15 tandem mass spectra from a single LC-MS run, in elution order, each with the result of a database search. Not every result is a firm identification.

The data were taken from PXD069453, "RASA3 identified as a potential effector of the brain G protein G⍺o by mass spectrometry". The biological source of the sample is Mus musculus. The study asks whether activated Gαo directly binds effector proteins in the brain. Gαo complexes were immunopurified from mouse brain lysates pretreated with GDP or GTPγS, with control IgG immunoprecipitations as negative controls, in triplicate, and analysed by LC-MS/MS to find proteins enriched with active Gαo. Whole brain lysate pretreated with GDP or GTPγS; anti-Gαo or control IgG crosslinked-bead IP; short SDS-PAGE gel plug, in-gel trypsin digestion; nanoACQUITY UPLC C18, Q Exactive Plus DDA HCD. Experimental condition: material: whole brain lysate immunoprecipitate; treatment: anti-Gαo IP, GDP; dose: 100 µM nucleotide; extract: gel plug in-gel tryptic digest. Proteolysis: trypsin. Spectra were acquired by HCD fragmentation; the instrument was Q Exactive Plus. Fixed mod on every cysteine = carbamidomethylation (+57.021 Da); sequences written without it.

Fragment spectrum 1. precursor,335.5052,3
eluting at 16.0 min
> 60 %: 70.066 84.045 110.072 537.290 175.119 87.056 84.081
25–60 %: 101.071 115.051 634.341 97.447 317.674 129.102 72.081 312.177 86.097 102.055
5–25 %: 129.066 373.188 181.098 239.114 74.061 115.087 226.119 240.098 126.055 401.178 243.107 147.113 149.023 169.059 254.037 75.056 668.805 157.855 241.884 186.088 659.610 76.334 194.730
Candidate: GGQQPPQHR (confidence 99%)
Peak assignments:
imm P 70.066
imm Q-NH3 84.045
a2 87.056
imm Q 101.071
imm H 110.072
b2 115.051
y1 175.119
internal-GQ 186.088
internal-QP 226.119
b3 243.107
y2 312.177
y5++ 317.674
y6-NH3++ 373.188
y4 537.290
y5 634.341

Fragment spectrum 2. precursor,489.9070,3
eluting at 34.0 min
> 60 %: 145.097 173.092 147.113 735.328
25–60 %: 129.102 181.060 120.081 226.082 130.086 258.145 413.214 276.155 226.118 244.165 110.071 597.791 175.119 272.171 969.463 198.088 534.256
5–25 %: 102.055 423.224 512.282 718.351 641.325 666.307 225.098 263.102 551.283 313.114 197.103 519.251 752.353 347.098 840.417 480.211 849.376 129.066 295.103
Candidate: TATPQQ(deam)AQEVHEK (confidence 90%)
Peak assignments:
imm E 102.055
imm H 110.071
y1-H2O 129.102
y1-NH3 130.086
a2 145.097
y1 147.113
b2 173.092
internal-PQ 226.118
y2-H2O 258.145
y2 276.155
y3 413.214
y4 512.282
y10++ 597.791
y5 641.325
y6-NH3 752.353
y7 840.417
y8 969.463

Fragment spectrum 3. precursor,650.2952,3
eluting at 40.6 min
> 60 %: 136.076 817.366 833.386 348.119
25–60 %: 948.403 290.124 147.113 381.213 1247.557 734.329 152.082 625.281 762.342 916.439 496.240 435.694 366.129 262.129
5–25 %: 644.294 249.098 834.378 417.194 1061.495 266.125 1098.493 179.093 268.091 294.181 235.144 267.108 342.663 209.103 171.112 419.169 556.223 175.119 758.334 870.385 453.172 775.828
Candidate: (ac)-HQEHKGEIDAHEDSFK (confidence 80%); alternatively HQEHK(ac)GEIDAHEDSFK (confidence 5%)
Too few site-determining ions to place the modification firmly.
Peak assignments (best match):
y1 147.113
a1 152.082
internal-AH 209.103
internal-EH-H2O 249.098
internal-EH 267.108
b2-H2O 290.124
y2 294.181
b5-H2O++ 342.663
y3 381.213
y7++ 417.194
b3-H2O 419.169
b7-H2O++ 435.694
internal-DAHE 453.172
y4 496.240
b4-H2O 556.223
y5 625.281
prec-H2O+++ 644.294
y6 762.342
b13-H2O++ 775.828
y7 833.386
b7-H2O 870.385
y8 948.403
y9 1061.495
b9-H2O 1098.493
y11 1247.557

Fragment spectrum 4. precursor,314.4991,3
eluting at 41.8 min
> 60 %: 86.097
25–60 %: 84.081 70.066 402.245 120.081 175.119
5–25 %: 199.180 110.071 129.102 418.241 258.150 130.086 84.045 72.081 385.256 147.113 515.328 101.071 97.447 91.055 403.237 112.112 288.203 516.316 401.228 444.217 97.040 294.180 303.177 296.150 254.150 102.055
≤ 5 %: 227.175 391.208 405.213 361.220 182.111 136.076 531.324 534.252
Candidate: (+26)-LNHQEFK (confidence 60%)
Peak assignments:
imm E-H2O 84.045
imm K-NH3 84.081
imm L/I 86.097
imm Q 101.071
imm E 102.055
imm H 110.071
a1 112.112
imm F 120.081
y1-H2O 129.102
y1-NH3 130.086
y1 147.113
b2 254.150
y2 294.180
b3 391.208
y3-H2O 405.213
y4-NH3 534.252

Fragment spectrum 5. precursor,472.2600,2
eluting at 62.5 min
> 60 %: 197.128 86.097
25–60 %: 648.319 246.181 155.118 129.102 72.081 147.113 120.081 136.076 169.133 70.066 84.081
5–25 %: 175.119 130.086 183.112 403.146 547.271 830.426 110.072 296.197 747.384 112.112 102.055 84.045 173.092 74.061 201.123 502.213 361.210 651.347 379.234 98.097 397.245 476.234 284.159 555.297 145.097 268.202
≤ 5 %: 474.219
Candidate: (+26)-LGVTADDVK (confidence 65%)
Peak assignments:
imm V 72.081
imm T 74.061
imm K-NH3 84.081
imm L/I 86.097
a1 112.112
y1-H2O 129.102
y1-NH3 130.086
internal-TA-CO 145.097
y1 147.113
a2 169.133
internal-TA 173.092
internal-VT-H2O 183.112
b2 197.128
internal-VT 201.123
y2 246.181
a3 268.202
b3 296.197
y3 361.210
b4-H2O 379.234
b4 397.245
internal-TADD 403.146
y4 476.234
y5 547.271
y6 648.319
y7 747.384

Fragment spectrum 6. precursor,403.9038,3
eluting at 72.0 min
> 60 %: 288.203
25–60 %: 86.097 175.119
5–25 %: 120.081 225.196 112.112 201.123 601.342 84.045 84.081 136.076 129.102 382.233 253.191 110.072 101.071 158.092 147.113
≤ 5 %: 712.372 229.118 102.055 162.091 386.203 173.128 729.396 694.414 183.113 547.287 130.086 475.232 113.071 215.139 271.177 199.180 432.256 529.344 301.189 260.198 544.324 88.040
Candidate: (+26)-LLEVQGSRPGK (confidence 70%)
Peak assignments:
imm E-H2O 84.045
imm K-NH3 84.081
imm L/I 86.097
imm Q 101.071
imm E 102.055
a1 112.112
y1-H2O 129.102
y1-NH3 130.086
y1 147.113
a2 225.196
b2 253.191
y3 301.189
b3 382.233
y5 544.324
y6 601.342
y7-NH3 712.372
y7 729.396

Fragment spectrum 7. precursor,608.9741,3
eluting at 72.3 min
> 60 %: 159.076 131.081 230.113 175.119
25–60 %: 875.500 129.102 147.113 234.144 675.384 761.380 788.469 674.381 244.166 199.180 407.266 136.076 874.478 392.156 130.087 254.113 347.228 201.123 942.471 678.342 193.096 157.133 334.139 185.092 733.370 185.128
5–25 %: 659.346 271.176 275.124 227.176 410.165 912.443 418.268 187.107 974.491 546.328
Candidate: SAALLLQN(deam)DHNADVQSK (confidence 30%); alternatively SAALLLQ(deam)NDHNADVQSK (confidence 25%)
Too few site-determining ions to place the modification firmly.
Peak assignments (best match):
y1-H2O 129.102
y1-NH3 130.087
a2 131.081
y1 147.113
b2 159.076
b3 230.113
y2 234.144
y7 761.380

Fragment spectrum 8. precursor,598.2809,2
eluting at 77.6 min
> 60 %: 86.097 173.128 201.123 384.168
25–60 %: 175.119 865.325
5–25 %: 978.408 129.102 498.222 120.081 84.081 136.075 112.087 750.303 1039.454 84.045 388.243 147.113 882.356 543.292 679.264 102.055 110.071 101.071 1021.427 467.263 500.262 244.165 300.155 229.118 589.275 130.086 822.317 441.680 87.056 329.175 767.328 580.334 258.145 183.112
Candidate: no peptide assigned

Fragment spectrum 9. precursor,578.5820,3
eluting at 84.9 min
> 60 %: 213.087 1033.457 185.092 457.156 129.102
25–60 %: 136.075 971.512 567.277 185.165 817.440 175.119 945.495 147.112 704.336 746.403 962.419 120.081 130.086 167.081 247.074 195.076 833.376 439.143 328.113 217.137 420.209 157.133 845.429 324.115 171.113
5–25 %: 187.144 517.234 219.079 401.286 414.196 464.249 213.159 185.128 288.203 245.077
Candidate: (+26)-EGEDMIAEEHFGSEK (confidence 85%)
Peak assignments:
imm F 120.081
y1-H2O 129.102
y1-NH3 130.086
y1 147.112
internal-IA-CO 157.133
a2 185.092
internal-IA 185.128
b2-H2O 195.076
b2 213.087
internal-DM-CO 219.079
internal-ED 245.077
internal-DM 247.074
b3-H2O 324.115
y4 420.209
b4-H2O 439.143
b4 457.156
y9++ 517.234
y5 567.277
y6 704.336
y7 833.376
y8 962.419
y9 1033.457

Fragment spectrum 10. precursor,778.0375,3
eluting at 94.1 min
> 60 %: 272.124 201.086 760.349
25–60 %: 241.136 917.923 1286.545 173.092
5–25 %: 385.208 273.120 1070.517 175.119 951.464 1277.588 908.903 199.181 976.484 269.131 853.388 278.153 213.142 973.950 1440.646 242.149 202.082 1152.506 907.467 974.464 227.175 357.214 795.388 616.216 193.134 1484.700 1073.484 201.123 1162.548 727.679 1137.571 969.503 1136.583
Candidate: AEALLQAGHYDADAIRECAEK selected as M+1 (confidence 90%)
Peak assignments:
a2 173.092
b2 201.086
b3 272.124
a4 357.214
b4 385.208
y15++ 853.388
y16-NH3++ 908.903
y17++ 973.950
y8 976.484
y9-H2O 1073.484
y10 1162.548
y11 1277.588
y12 1440.646

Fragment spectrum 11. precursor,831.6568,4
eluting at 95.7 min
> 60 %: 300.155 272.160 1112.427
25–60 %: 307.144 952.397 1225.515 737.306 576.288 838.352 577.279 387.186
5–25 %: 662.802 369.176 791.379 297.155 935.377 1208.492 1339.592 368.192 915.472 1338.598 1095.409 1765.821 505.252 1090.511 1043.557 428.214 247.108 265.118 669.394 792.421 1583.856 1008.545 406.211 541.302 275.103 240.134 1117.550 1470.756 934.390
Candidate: none found

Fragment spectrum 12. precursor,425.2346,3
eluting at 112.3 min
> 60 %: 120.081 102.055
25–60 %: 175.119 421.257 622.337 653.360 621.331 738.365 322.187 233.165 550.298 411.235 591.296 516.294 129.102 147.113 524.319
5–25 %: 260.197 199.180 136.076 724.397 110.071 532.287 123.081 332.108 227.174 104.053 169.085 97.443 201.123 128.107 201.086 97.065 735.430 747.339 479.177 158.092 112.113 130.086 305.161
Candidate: (+26)-IRDLEAEVFR (confidence 80%)
Peak assignments:
imm E 102.055
a1 112.113
imm F 120.081
y1-NH3 158.092
y1 175.119
internal-EA 201.086
y2-NH3 305.161
y2 322.187
b3 411.235
y3 421.257
b4 524.319
y4-H2O 532.287
y4 550.298
y5 621.331
b5 653.360
b6 724.397

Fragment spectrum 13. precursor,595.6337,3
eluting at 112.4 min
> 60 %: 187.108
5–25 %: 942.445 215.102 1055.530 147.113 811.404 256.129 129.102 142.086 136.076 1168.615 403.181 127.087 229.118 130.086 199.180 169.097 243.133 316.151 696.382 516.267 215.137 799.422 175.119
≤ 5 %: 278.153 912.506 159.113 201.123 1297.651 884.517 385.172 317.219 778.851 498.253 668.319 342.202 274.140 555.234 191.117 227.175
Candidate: DVSSVELLMN(deam)NHQGIK (confidence 90%); alternatively DVSSVELLMNN(deam)HQGIK (confidence 5%)
Too few site-determining ions to place the modification firmly.
Peak assignments (best match):
y1-H2O 129.102
y1-NH3 130.086
y1 147.113
y3++ 159.113
a2 187.108
internal-LL-CO 199.180
internal-VE-CO 201.123
b2 215.102
internal-EL-CO 215.137
internal-LL 227.175
internal-VE 229.118
internal-EL 243.133
a3 274.140
internal-SVE 316.151
y3 317.219
internal-VEL 342.202
internal-SSVE 403.181
y6 696.382
y7 811.404
y8 942.445
y9 1055.530
y10 1168.615
y11 1297.651

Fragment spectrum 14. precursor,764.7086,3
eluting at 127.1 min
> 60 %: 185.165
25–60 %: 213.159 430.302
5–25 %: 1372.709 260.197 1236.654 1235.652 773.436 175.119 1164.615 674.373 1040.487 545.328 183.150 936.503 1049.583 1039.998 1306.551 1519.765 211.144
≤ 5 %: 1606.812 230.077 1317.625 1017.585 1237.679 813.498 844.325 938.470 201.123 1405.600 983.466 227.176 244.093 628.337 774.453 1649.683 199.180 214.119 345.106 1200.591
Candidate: IVNDDQSFHADLYVEDGLIK selected as M+1 (confidence 35%); alternatively IVNDDQ(deam)SFHADLYVEDGLIK (confidence 30%); alternatively IVN(deam)DDQSFHADLYVEDGLIK (confidence 20%)
Peak assignments (best match):
a2 185.165
internal-LI-CO 199.180
b2 213.159
internal-VN 214.119
internal-LI 227.176
internal-ND 230.077
internal-DQ 244.093
y2 260.197
internal-NDD 345.106
y4 430.302
y5 545.328
y6 674.373
y7 773.436
y8 936.503
y9 1049.583
y10 1164.615
y11 1235.652
y11 isotope 1236.654
y12 1372.709
y13 1519.765
y14 1606.812

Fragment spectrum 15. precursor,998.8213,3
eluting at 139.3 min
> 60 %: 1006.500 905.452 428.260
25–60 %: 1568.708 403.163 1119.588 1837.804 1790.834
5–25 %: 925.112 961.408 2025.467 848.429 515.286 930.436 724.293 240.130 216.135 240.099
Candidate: SKEGLLDVEKLECEDELTGAEISCLR selected as M+1 (confidence 60%)
Peak assignments:
b2 216.135
internal-LEC 403.163
b5 515.286
y7 848.429
y8 905.452
y9 1006.500
y10 1119.588